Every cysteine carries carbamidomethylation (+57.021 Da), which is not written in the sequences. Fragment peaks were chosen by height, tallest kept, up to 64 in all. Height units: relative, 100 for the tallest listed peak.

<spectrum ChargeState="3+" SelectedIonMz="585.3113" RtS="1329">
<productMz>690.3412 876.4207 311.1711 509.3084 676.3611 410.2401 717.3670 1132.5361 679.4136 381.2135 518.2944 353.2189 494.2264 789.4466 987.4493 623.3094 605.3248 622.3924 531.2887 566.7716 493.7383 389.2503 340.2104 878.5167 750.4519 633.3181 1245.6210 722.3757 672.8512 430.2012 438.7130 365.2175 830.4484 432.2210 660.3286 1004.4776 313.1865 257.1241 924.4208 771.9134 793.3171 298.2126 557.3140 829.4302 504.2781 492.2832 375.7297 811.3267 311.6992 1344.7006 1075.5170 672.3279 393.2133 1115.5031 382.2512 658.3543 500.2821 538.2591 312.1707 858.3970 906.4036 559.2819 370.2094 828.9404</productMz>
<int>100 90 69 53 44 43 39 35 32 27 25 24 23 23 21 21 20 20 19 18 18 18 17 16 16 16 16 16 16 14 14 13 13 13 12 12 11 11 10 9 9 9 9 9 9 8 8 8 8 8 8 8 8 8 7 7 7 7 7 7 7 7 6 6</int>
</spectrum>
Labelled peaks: 389.25 = y4, 518.29 = y5 +E, 633.32 = y6 +D, 690.34 = y7 +G, 876.42 = y8 +W, 438.71 = y8^2, 1004.48 = y9 +Q, 1075.52 = y10 +A, 538.26 = y10^2, 1132.54 = y11 +G, 566.77 = y11^2, 1245.62 = y12 +I, 623.31 = y12^2, 1344.70 = y13 +V, 672.85 = y13^2, 722.38 = y14^2 +V, 771.91 = y15^2 +V, 828.94 = y16^2 +N, 311.17 = b3 +PNV, 410.24 = b4 +V, 509.31 = b5 +V, 622.39 = b6 +I, 679.41 = b7 +G, 750.45 = b8 +A, 878.52 = b9 +Q, 500.28 = y5-18, 672.33 = y7-18, 430.20 = y8-17^2, 987.45 = y9-17, 493.74 = y9-18^2, 494.23 = y9-17^2, 1115.50 = y11-17, 393.21 = b4-17, 492.28 = b5-17, 257.12 = int(GAQ), 298.21 = int(VVV), 313.19 = int(NVV), 370.21 = int(IGAQ)
Best candidate: PNVVVIGAQWGDEGKGK (99%)
Mods: none
Chemical formula: C78H124N22O24
Mass error: -2.2 ppm
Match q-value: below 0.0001
Source protein: Adenylosuccinate synthetase (purA, Q1D936)
Protein's organism: Myxococcus xanthus
Residues the ladder does not order: G14-K17

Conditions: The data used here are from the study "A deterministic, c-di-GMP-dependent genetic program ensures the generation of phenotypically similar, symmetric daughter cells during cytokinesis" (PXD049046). Species sampled: Myxococcus xanthus. Experimental condition: material: cells; treatment: biotin 100 µM and cephalexin 35 µg/ml; time: 4 h; medium: 1% CTT liquid medium; extract: streptavidin enrichment of biotinylated proteins, on-bead tryptic digest. The protease used was trypsin. For these measurements the instrument was Orbitrap Exploris 480 and fragmentation was done by HCD.